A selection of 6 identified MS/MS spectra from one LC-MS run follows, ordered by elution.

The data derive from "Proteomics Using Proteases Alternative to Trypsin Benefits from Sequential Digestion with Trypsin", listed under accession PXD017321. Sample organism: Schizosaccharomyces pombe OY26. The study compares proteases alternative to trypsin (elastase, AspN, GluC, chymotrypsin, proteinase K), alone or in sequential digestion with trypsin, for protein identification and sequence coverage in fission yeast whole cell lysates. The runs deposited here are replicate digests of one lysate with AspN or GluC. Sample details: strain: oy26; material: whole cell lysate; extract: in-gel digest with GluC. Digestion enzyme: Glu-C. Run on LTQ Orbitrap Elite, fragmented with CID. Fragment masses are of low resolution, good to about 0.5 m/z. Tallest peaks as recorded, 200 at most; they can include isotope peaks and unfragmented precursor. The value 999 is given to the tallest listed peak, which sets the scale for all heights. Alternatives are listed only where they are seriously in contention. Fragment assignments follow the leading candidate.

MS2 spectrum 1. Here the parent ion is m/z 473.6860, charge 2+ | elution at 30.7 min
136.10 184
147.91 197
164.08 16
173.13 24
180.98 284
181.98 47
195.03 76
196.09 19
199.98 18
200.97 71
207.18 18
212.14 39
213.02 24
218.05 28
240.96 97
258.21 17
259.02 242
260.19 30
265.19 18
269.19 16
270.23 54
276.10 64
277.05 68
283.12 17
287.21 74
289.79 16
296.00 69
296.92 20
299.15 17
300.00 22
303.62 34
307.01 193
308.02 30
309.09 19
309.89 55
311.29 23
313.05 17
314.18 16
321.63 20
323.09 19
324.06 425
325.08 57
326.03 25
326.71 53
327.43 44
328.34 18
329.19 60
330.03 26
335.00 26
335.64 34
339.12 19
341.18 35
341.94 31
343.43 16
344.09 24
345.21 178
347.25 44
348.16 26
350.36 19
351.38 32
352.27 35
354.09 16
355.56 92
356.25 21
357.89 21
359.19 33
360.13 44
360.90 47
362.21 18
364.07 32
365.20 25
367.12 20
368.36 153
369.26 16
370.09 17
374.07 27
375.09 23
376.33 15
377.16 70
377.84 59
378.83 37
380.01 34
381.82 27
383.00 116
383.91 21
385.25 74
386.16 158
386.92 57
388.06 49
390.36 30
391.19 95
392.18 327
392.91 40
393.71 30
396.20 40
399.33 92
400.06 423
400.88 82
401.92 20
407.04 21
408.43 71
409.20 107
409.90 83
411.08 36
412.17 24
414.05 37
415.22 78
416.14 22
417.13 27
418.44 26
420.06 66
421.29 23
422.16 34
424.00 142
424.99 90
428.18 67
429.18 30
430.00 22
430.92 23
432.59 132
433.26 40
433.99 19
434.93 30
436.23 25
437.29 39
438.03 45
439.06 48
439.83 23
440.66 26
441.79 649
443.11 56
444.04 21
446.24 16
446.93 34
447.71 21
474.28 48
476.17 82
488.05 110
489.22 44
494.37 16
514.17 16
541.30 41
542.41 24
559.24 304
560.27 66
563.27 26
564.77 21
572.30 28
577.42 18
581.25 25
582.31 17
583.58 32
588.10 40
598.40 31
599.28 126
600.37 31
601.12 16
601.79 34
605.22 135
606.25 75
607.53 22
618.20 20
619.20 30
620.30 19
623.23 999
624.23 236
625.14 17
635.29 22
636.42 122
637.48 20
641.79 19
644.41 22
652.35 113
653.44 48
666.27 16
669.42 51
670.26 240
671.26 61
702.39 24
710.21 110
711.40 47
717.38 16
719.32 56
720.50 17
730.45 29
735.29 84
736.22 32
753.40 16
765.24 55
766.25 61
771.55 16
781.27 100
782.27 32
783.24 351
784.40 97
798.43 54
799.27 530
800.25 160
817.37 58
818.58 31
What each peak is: 147.91 (y1 +E), 277.05 (y2 +E), 476.17 (y4 +KA), 623.23 (y5 +M(ox)), 783.24 (y6 +C(cam)), 392.18 (y6++), 324.06 (b2 +YC(cam)), 599.28 (b4 +M(ox)K), 670.26 (b5 +A), 799.27 (b6 +E), 400.06 (b6++), 259.02 (y2-H2O), 605.22 (y5-H2O), 781.27 (b6-H2O), 443.11 (a3), 600.37 (b4 13C), 624.23 (y5 13C), 671.26 (b5 13C), 784.40 (y6 13C), 800.25 (b6 13C)
Putative peptide: YC(cam)M(ox)KAEE
Estimated probability: 0.99
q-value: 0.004
Protein match: Alcohol dehydrogenase (adh1, P00332)
Neutral mass: 945.357 Da

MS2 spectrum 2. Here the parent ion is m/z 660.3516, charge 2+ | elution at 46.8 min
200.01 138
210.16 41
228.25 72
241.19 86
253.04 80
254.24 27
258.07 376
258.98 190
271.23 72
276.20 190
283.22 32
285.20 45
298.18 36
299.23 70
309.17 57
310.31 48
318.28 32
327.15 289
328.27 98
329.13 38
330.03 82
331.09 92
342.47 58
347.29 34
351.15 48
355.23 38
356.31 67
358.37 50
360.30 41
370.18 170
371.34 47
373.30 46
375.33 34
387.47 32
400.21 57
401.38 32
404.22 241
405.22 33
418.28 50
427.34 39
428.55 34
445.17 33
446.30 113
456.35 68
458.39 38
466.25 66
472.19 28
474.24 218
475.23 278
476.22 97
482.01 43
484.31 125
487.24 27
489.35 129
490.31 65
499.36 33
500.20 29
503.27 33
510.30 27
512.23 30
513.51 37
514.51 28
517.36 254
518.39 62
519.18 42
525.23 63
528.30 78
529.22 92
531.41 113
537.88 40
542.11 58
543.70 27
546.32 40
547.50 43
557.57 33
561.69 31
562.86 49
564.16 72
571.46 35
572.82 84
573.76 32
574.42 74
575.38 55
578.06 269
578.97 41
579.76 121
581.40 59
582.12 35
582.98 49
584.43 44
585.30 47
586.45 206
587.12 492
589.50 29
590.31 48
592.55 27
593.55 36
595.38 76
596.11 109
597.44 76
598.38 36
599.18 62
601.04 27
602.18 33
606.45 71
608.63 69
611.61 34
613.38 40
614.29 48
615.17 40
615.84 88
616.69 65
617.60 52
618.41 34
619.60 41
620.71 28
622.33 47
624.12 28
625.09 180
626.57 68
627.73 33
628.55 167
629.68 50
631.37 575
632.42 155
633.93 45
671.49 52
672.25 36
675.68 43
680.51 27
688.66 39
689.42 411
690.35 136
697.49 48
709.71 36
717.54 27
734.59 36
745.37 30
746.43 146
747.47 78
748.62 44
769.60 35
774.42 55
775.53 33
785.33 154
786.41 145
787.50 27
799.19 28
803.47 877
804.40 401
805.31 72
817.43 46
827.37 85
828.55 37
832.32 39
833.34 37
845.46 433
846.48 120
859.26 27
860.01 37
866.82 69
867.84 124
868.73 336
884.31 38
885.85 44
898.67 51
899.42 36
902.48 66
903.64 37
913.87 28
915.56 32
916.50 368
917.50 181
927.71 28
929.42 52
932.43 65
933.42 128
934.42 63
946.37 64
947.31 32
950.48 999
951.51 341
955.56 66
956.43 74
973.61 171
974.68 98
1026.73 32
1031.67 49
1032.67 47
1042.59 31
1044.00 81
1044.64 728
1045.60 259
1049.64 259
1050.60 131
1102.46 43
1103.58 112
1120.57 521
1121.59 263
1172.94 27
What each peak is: 276.20 (y2 +QE), 404.22 (y3 +K), 475.23 (y4 +A), 631.37 (y6 +GV), 803.47 (y8 +GD), 950.48 (y9 +F), 1049.64 (y10 +V), 1120.57 (y11 +A), 625.09 (y12++ +K), 271.23 (b3 +AKA), 370.18 (b4 +V), 517.36 (b5 +F), 689.42 (b7 +GD), 845.46 (b9 +GV), 916.50 (b10 +A), 1044.64 (b11 +K), 587.12 (b12++ +Q), 613.38 (y6-H2O), 932.43 (y9-H2O), 933.42 (y9-NH3), 1103.58 (y11-NH3), 499.36 (b5-H2O), 489.35 (a5), 746.43 (y7 or b8), 371.34 (b4 13C), 405.22 (y3 13C), 476.22 (y4 13C), 518.39 (b5 13C), 632.42 (y6 13C), 690.35 (b7 13C), 804.40 (y8 13C), 846.48 (b9 13C), 917.50 (b10 13C), 934.42 (y9-NH3 13C), 951.51 (y9 13C), 1045.60 (b11 13C), 1050.60 (y10 13C), 1121.59 (y11 13C)
Putative peptide: AKAVFGDGVAKQE
Estimated probability: 0.99
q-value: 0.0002
Protein match: Ran-specific GTPase-activating protein 1 (sbp1, Q09717)
Neutral mass: 1318.689 Da

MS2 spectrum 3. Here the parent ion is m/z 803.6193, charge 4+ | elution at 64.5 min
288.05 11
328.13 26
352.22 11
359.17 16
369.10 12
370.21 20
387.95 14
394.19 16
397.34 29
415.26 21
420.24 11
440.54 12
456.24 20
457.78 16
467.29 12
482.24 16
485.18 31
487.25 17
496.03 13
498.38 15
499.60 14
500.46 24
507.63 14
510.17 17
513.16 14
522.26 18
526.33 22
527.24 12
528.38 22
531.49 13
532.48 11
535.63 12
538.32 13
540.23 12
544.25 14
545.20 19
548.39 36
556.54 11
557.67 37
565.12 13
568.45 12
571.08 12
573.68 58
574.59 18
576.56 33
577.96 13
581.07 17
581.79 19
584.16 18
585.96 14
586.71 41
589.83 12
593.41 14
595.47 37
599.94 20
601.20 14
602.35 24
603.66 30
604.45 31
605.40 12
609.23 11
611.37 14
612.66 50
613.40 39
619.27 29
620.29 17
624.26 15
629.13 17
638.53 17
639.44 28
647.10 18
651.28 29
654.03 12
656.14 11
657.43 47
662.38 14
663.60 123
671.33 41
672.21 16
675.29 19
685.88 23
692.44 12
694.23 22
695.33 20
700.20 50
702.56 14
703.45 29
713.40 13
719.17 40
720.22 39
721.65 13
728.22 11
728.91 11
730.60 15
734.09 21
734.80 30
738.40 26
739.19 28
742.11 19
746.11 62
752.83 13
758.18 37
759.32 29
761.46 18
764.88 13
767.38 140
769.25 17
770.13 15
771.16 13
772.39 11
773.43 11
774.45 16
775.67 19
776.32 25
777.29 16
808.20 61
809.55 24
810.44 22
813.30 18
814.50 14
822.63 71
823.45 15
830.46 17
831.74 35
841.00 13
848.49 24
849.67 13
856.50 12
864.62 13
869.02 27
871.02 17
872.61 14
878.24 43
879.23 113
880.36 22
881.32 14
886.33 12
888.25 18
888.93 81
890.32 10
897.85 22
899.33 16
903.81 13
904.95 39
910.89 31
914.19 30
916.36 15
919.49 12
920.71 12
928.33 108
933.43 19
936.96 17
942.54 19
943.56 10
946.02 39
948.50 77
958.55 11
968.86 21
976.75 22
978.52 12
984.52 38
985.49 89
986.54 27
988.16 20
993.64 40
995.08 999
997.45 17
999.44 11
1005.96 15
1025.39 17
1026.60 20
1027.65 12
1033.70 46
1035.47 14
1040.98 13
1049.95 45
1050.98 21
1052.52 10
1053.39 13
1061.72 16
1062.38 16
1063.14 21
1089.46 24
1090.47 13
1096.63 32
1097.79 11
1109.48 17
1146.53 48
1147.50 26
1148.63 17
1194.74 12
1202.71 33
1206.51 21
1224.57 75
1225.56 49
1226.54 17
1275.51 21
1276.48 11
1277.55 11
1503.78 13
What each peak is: 370.21 (y3 +HVD), 485.18 (y4 +D), 671.33 (y6 +AD), 808.20 (y7 +H), 879.23 (y8 +A), 1089.46 (y10 +PL), 1146.53 (y11 +G), 1275.51 (y12 +E), 946.02 (y18++), 663.60 (y19+++ +P), 328.13 (b3 +AKK), 619.27 (b5 +YQ), 848.49 (b8 +TAG), 1096.63 (b10 +FT), 1224.57 (b11 +Q), 869.02 (b16++), 968.86 (b18++ +AE), 985.49 (y19-H2O++), 1206.51 (b11-H2O), 672.21 (y6 13C), 849.67 (b8 13C), 880.36 (y8 13C), 1090.47 (y10 13C), 1097.79 (b10 13C), 1147.50 (y11 13C), 1225.56 (b11 13C), 1276.48 (y12 13C)
Putative peptide: AKKYQTAGFTQPDDQGAEEGPLAHADDHVD
Estimated probability: 0.99
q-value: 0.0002
Protein match: Mannan polymerase II complex anp1 subunit (anp1, O74745)
Neutral mass: 3210.448 Da

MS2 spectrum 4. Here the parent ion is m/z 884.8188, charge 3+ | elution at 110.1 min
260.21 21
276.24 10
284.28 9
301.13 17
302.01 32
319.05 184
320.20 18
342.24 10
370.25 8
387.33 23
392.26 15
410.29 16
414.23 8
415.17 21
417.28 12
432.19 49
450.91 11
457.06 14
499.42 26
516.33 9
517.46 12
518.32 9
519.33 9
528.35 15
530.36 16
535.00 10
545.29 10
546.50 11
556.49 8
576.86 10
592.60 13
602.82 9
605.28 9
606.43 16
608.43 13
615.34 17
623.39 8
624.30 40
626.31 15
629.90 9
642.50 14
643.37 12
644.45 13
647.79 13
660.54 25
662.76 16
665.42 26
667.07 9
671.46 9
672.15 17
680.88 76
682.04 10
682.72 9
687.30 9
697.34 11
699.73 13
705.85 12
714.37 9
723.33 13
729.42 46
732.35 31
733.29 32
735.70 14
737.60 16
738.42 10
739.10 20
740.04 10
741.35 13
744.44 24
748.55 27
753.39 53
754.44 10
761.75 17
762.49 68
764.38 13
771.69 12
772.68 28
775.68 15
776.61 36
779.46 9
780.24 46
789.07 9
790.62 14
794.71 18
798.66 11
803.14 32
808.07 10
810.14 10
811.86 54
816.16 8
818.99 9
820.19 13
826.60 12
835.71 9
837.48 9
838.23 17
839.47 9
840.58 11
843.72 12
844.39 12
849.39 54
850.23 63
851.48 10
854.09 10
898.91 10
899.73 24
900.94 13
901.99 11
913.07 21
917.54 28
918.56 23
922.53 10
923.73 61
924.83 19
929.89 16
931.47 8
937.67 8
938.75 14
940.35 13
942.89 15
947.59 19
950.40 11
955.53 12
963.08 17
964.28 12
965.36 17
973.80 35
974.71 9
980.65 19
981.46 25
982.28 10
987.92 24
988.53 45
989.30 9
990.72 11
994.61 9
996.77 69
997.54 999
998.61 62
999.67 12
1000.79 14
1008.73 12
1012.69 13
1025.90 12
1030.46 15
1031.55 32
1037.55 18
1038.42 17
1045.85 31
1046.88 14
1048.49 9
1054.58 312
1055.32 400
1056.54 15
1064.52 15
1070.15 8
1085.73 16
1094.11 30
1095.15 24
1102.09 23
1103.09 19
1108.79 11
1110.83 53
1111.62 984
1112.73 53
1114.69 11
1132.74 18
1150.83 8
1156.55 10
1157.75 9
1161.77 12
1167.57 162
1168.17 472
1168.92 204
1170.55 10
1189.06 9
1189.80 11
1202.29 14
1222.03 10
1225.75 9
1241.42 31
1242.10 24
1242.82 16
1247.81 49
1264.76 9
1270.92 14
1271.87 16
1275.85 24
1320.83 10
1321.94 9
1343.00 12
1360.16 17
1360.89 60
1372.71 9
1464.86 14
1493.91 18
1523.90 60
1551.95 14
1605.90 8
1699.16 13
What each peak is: 729.42 (y6), 732.35 (y13++), 849.39 (y15++ +FS), 997.54 (y18++ +PVV), 1054.58 (y19++ +D), 1167.57 (y21++ +IL), 1241.42 (y22++ +F), 319.05 (b3 +NGF), 432.19 (b4 +I), 499.42 (y4-H2O), 302.01 (b3-NH3), 415.17 (b4-NH3)
Putative peptide: NGFILDPVVFSPQHTVGDVLKIKE
Estimated probability: 0.99
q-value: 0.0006
Protein match: Inosine-5'-monophosphate dehydrogenase (gua1, O14344)
Neutral mass: 2651.435 Da

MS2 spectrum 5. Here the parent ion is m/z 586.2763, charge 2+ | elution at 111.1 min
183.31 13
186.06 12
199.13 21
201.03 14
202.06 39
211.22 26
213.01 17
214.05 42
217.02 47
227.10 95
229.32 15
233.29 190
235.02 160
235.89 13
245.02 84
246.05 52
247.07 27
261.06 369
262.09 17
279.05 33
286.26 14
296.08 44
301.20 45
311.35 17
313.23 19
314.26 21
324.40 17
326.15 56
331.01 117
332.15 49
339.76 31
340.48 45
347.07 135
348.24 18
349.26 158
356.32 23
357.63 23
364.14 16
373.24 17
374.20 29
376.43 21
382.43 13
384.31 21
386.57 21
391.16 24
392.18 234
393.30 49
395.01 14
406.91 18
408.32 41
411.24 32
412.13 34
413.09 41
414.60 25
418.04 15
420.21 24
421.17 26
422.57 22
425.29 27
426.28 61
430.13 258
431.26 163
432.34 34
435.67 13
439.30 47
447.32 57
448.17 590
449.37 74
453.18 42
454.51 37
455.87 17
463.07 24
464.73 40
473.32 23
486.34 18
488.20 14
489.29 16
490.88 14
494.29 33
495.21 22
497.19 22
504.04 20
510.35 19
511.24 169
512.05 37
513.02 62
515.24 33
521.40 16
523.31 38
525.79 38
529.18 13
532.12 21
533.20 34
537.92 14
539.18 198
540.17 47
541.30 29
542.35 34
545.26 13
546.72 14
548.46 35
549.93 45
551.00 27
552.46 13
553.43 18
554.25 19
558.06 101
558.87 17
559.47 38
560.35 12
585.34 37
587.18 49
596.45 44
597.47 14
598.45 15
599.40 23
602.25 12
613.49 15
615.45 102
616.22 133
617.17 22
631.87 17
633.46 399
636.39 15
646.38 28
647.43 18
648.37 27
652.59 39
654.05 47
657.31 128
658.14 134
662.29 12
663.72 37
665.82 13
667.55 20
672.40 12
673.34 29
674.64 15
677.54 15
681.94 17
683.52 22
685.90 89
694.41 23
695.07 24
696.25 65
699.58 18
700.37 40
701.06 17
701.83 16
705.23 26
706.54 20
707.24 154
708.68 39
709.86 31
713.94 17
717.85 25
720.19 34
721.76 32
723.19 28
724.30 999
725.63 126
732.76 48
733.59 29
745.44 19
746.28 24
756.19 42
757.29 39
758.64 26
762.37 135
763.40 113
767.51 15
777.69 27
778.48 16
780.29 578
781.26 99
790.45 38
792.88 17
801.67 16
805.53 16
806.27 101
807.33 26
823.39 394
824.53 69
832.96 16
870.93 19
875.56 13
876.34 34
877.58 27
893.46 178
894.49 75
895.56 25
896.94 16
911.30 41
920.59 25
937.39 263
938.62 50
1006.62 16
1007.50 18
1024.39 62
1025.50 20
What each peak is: 235.02 (y2 +SE), 349.26 (y3 +N), 448.17 (y4 +V), 633.46 (y6 +GQ), 780.29 (y7 +F), 911.30 (y8 +M), 261.06 (b2 +LF), 392.18 (b3 +M), 539.18 (b4 +F), 724.30 (b6 +GQ), 823.39 (b7 +V), 937.39 (b8 +N), 1024.39 (b9 +S), 217.02 (y2-H2O), 331.01 (y3-H2O), 430.13 (y4-H2O), 616.22 (y6-NH3), 762.37 (y7-H2O), 374.20 (b3-H2O), 707.24 (b6-NH3), 806.27 (b7-NH3), 511.24 (a4), 393.30 (b3 13C), 449.37 (y4 13C), 540.17 (b4 13C), 617.17 (y6-NH3 13C), 781.26 (y7 13C), 807.33 (b7-NH3 13C), 824.53 (b7 13C), 1025.50 (b9 13C)
Putative peptide: LFMFGQVNSE
Estimated probability: 0.99
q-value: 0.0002
Protein match: Phosphoribosylformylglycinamidine synthase (ade3, O14228)
Neutral mass: 1170.538 Da

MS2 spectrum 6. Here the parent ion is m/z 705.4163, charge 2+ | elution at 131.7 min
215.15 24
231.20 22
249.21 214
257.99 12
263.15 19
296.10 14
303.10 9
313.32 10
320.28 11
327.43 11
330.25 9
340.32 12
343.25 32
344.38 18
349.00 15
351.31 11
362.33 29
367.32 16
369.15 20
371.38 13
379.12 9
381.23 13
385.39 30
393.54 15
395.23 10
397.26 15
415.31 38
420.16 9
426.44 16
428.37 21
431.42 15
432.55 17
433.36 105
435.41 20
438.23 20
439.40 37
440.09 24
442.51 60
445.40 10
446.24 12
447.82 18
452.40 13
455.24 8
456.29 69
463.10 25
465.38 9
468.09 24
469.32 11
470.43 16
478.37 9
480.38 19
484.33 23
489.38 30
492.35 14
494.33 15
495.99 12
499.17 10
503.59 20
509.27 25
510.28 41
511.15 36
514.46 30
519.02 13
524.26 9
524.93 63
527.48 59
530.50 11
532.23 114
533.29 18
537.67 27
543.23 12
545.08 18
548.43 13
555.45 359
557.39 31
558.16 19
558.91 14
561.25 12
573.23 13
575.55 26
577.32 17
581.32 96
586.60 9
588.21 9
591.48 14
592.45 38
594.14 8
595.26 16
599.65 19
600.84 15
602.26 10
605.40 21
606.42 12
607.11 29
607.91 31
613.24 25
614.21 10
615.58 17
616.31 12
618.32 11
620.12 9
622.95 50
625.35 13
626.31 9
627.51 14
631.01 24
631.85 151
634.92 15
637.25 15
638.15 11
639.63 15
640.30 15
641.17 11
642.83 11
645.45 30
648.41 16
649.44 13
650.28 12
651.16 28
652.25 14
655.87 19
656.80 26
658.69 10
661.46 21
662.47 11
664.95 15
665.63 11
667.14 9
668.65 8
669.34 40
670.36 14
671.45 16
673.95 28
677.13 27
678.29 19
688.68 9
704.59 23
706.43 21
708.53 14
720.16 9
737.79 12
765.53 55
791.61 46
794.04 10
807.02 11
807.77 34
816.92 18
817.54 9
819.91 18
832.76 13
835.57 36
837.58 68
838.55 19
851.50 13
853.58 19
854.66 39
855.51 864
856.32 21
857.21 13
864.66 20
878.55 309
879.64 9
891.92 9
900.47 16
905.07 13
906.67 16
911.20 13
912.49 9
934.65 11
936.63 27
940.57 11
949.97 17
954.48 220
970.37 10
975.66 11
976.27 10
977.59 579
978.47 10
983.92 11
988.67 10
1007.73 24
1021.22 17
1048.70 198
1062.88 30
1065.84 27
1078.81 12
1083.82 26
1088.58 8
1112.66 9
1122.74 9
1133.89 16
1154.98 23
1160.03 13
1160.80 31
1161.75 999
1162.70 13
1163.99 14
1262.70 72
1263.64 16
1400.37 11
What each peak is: 249.21 (y2 +TE), 362.33 (y3 +I), 433.36 (y4 +A), 532.23 (y5 +V), 645.45 (y6 +I), 855.51 (y8 +PL), 954.48 (y9 +V), 456.29 (b5), 555.45 (b6 +V), 765.53 (b8 +PL), 878.55 (b9 +I), 977.59 (b10 +V), 1048.70 (b11 +A), 1161.75 (b12 +I), 1262.70 (b13 +T), 231.20 (y2-H2O), 415.31 (y4-H2O), 837.58 (y8-H2O), 936.63 (y9-H2O), 438.23 (b5-H2O), 428.37 (a5), 527.48 (a6), 533.29 (y5 13C), 838.55 (y8-H2O 13C), 856.32 (y8 13C), 879.64 (b9 13C), 978.47 (b10 13C), 1162.70 (b12 13C), 1263.64 (b13 13C)
Putative peptide: AIAAEVPLIVAITE
Estimated probability: 0.99
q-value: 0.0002
Protein match: Succinate--CoA ligase [ADP-forming] subunit alpha, mitochondrial (SPAC16E8.17c, O13750)
Neutral mass: 1408.818 Da